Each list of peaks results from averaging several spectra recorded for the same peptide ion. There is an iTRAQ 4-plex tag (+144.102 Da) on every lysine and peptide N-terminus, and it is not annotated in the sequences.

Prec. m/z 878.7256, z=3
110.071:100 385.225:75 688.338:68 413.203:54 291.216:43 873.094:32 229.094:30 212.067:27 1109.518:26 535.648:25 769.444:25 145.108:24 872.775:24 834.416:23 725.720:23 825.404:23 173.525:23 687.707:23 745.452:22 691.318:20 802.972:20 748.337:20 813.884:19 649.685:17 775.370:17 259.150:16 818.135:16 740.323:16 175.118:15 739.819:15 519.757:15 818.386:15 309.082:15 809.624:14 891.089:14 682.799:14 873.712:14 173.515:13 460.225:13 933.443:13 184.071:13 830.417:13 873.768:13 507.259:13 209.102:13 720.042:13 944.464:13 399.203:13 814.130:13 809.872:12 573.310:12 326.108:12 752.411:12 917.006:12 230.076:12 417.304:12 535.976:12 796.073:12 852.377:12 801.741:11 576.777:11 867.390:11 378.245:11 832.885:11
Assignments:
110.071	imm H
145.108	whole tag
259.150	b_1
291.216	y_1
413.203	b_6 2+
460.225	b_3
519.757	b_8 2+
573.310	b_4
576.777	b_9 2+
682.799	b_11-NH3 2+
688.338	b_5
691.318	b_11 2+
739.819	b_12-NH3 2+
740.323	b_12-NH3 2+ 13C
748.337	b_12 2+
825.404	b_6
830.417	y_6-CH4SO
944.464	y_7-CH4SO
Call: NSNLDHVNNNDNMNNNNNM[Oxidation]K (confidence 55%); alternatively NSNLDHVNNNDNM[Oxidation]NNNNNMK (confidence 45%)
The site of the modification is ambiguous.

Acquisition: Taxonomy: Plasmodium falciparum. Ion dissociation was performed by HCD.